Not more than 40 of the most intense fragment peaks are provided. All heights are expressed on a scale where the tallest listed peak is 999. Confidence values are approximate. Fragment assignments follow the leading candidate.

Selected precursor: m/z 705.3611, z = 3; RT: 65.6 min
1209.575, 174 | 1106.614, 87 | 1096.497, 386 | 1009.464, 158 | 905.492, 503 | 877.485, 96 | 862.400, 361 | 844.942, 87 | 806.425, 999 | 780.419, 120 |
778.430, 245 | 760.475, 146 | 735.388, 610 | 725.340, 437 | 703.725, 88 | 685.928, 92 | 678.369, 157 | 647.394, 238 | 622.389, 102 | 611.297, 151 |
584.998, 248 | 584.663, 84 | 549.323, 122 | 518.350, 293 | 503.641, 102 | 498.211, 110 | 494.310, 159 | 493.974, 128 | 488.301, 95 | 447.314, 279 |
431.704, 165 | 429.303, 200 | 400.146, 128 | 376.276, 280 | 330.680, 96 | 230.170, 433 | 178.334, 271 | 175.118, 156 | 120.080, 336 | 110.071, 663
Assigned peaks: 175.118 y1, 498.211 y3, 611.297 y4, 725.340 y5, 862.400 y6, 431.704 y6^2, 1009.464 y7, 1096.497 y8, 1209.575 y9, 549.323 b3, 678.369 b4, 735.388 b5, 806.425 b6, 905.492 b7, 778.430 a6, 110.071 immonium H, 120.080 immonium F, 230.170 intact tag
Interpretation: (tmt)-AFTEGAVLSFHNIC(cam)YR
Reliability: 99%
Alternatives: none
PTMs: a TMT 6/10/11-plex tag on the N-terminus and carbamidomethylation on C14; Share of listed intensity explained: 64%; Bonds covered: 12 of 15; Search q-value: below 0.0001; From protein: Broad substrate specificity ATP-binding cassette transporter ABCG2 (ABCG2, Q9UNQ0); Location: 30-45; Measured neutral mass: 2113.061 Da; Residues the ladder does not order: A1-T3, C14-Y15

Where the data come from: The origin of the sample is Homo sapiens. Sample details: material: cultured cells. Enzyme: trypsin. Fragment spectra were generated by HCD and measured on Orbitrap Fusion Lumos.